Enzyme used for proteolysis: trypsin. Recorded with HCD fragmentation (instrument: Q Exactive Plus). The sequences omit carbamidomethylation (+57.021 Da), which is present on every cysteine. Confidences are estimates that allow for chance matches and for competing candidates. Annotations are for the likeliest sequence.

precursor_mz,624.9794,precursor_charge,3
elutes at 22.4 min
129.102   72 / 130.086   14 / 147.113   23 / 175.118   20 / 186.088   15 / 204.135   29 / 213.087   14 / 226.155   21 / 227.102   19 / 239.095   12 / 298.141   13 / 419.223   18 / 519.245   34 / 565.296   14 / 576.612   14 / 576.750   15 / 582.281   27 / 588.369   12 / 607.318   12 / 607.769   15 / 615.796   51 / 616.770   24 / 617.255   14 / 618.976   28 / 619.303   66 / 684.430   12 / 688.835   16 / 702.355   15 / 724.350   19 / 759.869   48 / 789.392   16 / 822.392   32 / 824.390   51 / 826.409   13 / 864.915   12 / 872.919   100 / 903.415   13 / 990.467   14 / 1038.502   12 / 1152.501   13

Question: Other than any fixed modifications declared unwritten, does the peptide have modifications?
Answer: No, none to report.

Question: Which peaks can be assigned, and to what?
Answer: 147.113 y1 +K, 204.135 y2 +G, 419.223 y4 +SQ, 565.296 y10^2+, 688.835 y12^2+ +SC, 724.350 y13^2+ +A, 759.869 y14^2+ +A, 824.390 y15^2+ +E, 872.919 y16^2+ +P, 582.281 y16^3+, 226.155 b2 +KP, 129.102 y1-18, 130.086 y1-17, 618.976 p-18^3+, 619.303 p-17^3+, 186.088 int QG, 227.102 int PE, 298.141 int PEA

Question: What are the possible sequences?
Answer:
* KPEAASCRPNELTSQGK, 99%